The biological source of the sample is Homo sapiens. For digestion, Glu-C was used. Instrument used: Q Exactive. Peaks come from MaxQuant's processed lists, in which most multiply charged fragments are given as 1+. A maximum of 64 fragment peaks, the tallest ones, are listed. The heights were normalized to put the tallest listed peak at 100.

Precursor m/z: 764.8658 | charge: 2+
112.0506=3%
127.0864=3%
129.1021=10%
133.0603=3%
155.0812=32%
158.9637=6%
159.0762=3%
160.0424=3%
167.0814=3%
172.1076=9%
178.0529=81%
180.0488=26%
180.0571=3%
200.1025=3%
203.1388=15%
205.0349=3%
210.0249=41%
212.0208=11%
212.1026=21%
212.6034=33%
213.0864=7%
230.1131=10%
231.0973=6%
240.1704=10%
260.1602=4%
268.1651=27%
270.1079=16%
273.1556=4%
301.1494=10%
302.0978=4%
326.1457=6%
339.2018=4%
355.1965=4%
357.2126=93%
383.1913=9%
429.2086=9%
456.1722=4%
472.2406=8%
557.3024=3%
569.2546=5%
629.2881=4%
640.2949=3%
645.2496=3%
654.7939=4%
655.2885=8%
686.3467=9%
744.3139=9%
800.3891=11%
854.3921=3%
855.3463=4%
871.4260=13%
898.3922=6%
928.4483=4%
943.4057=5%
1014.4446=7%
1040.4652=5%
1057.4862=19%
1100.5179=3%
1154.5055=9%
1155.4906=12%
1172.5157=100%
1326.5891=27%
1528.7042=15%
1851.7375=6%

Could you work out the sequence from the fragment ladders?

Precursor (2+) at m/z 764.8658: neutral mass 1527.717 Da.

y ladder, read from the C-terminal end, beginning with water plus a proton (19.018):
y2 203.1388: +184.1210 = a gap that may be A + L/I (this step gives no order)
y3 260.1602: +57.0214 = G
y4 357.2126: +97.0524 = P
y5 472.2406: +115.0280 = D
y(n) 1100.5179: +628.2773 = a gap (residues unknown)
How far from the last y ion to MH+? 428.21 = a gap (residues unknown)

b ladder, starting at 1.007 for a proton, read from the N-terminus:
b2 159.0762: +158.0689 = a gap that may be A + S, or G + T (this step gives no order)
b3 230.1131: +71.0369 = A
b4 301.1494: +71.0363 = A
b5 429.2086: +128.0592 = Q
b6 557.3024: +128.0938 = K
b7 686.3467: +129.0443 = E
b8 800.3891: +114.0424 = N
b9 871.4260: +71.0369 = A
b10 928.4483: +57.0223 = G
b11 1057.4862: +129.0379 = E
b12 1172.5157: +115.0295 = D
b14 1326.5891: +154.0734 = a gap that may be G + P (this step gives no order)
Spacing between the final b ion and MH+ minus water: 184.12 = a gap that may be A + L/I (this step gives no order)

That gives [gap 158.0689]AAQKENAGEDPG[gap 184.1210]; these steps do not settle the rest.

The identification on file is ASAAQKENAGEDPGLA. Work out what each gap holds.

AS weighs 158.069, for the gap of 158.0689.
LA weighs 184.121, for the gap of 184.1210.
The peptide's calculated mass is 1527.717 Da.

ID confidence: 0.99
Peak labels:
203.1388	y2 +LA
260.1602	y3 +G
357.2126	y4 +P
472.2406	y5 +D
1100.5179	y11
159.0762	b2 +AS
230.1131	b3 +A
301.1494	b4 +A
429.2086	b5 +Q
557.3024	b6 +K
686.3467	b7 +E
800.3891	b8 +N
871.4260	b9 +A
928.4483	b10 +G
1057.4862	b11 +E
1172.5157	b12 +D
1326.5891	b14 +PG
339.2018	y4-H2O
640.2949	y7-H2O
212.1026	b3-H2O
854.3921	b9-NH3
1040.4652	b11-NH3
1154.5055	b12-H2O
1155.4906	b12-NH3
654.7939	b14-H2O++
655.2885	b14-NH3++
273.1556	a4
127.0864	int. PG-CO
155.0812	int. PG
172.1076	int. AQ-CO
200.1025	int. AQ
213.0864	int. DP
268.1651	int. PGL
270.1079	int. DPG
302.0978	int. GED
383.1913	int. DPGL